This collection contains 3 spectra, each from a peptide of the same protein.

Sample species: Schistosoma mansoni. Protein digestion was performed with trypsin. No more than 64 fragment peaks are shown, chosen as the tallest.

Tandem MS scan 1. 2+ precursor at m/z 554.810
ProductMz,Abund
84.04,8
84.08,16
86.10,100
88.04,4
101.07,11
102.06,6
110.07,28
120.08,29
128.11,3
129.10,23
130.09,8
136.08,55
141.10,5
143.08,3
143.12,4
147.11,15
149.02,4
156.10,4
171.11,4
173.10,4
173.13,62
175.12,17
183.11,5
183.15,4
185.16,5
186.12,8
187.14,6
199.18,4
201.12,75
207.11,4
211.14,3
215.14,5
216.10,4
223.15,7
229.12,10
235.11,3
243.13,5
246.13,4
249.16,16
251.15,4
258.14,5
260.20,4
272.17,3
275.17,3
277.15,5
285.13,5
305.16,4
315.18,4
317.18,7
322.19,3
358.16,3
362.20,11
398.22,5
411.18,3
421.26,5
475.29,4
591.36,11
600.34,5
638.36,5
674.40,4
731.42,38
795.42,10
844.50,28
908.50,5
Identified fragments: 86.10 imm. L/I | 120.08 imm. F | 143.12 internal IG-CO | 171.11 internal IG | 173.13 a2 | 175.12 y1 | 183.11 b2-H2O | 201.12 b2 | 305.16 y2-NH3 | 322.19 y2 | 421.26 y3 | 591.36 y5 | 674.40 y6-CH4SO | 731.42 y7-CH4SO | 795.42 y7 | 844.50 y8-CH4SO | 908.50 y8
Best candidate: TVIGM[+15.9949]GIVFR
Match probability: 99%

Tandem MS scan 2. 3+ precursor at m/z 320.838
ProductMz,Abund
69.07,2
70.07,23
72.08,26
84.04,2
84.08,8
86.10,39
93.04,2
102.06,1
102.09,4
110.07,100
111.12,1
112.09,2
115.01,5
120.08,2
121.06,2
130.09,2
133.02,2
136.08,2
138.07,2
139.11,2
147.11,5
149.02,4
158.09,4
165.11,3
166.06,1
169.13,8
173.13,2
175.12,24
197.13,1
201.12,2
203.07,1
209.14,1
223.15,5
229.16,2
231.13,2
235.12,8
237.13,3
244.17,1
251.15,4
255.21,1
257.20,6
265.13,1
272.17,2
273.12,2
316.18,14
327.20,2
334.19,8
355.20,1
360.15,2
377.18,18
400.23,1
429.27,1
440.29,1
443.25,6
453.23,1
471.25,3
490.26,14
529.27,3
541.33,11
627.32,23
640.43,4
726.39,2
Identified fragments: 70.07 imm. P | 72.08 imm. V | 86.10 imm. L/I | 110.07 imm. H | 112.09 imm. R-NH3 | 158.09 y1-NH3 | 169.13 internal PV-CO | 173.13 internal IS-CO | 175.12 y1 | 197.13 internal PV | 201.12 internal IS | 203.07 internal SD | 209.14 internal VH-CO | 223.15 internal HI-CO | 235.12 b2 | 237.13 internal VH | 251.15 internal HI | 273.12 y2-NH3 | 316.18 b3-H2O | 334.19 b3 | 360.15 y3-NH3 | 377.18 y3 | 443.25 a4 | 453.23 b4-H2O | 471.25 b4 | 490.26 y4 | 627.32 y5 | 726.39 y6
Best candidate: HPVHISDR
Match probability: 99%

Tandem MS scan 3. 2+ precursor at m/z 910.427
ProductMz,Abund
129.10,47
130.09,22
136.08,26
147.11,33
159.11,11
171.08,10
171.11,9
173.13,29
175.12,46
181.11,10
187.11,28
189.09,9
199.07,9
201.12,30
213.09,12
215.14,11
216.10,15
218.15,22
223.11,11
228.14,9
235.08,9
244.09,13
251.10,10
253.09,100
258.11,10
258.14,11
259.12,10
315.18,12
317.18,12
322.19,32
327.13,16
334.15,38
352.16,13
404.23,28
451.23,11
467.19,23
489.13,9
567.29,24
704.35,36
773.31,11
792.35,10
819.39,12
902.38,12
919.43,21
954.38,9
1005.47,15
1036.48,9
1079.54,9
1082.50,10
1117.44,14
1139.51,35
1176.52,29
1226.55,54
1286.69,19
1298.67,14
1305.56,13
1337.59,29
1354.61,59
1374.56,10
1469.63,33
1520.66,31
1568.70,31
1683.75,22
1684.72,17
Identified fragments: 129.10 y1-H2O | 130.09 y1-NH3 | 136.08 imm. Y | 147.11 y1 | 159.11 a2 | 187.11 b2 | 201.12 y2-NH3 | 216.10 internal GGT | 218.15 y2 | 228.14 internal IGG | 258.14 internal SIG | 404.23 y3 | 567.29 y4 | 704.35 y5 | 819.39 y6 | 1176.52 y9 | 1305.56 y10 | 1520.66 y13
Best candidate: VSIGGTEGNWDHYWAK
Match probability: 99%
Apparently also in the isolation window: HDVDQSGYFSAYEFR, charge 2, m/z 910.89; its peaks: 175.12 y1 | 253.09 b2 | 322.19 y2 | 352.16 b3 | 467.19 b4 | 919.43 y7 | 1082.50 y8 | 1139.51 y9 | 1226.55 y10 | 1354.61 y11 | 1469.63 y12 | 1568.70 y13

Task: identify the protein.
Putative sorting and assembly machinery (Sam50) protein (A0A3Q0KSI1).

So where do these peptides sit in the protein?
VSIGGTEGNWDHYWAK (158-173), HPVHISDR (320-327), TVIGMGIVFR (462-471).

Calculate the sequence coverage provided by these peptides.
Coverage by residue: 34 of 507 (7%).